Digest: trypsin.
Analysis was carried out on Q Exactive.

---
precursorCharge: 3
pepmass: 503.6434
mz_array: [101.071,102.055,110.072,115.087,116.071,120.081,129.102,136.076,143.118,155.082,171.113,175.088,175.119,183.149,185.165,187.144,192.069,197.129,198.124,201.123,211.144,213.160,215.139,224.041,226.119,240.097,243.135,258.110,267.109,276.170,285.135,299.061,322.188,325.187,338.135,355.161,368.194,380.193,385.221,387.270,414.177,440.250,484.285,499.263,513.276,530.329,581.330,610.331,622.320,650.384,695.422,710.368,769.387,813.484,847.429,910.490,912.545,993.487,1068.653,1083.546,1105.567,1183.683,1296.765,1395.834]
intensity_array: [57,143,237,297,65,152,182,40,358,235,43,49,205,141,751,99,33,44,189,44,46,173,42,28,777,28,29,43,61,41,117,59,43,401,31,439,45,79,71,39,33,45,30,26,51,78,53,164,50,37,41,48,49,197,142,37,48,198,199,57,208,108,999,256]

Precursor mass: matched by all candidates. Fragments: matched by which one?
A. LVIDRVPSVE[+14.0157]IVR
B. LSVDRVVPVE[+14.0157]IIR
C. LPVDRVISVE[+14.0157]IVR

Pick A, LVIDRVPSVE[+14.0157]IVR.

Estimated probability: 0.90
Ions assigned: 175.12 y1; 185.17 a2; 213.16 b2; 385.22 internal IDR; 387.27 y3; 484.29 internal VIDR; 530.33 y4; 813.48 y7; 912.55 y8; 1068.65 y9; 1183.68 y10; 1296.77 y11; 1395.83 y12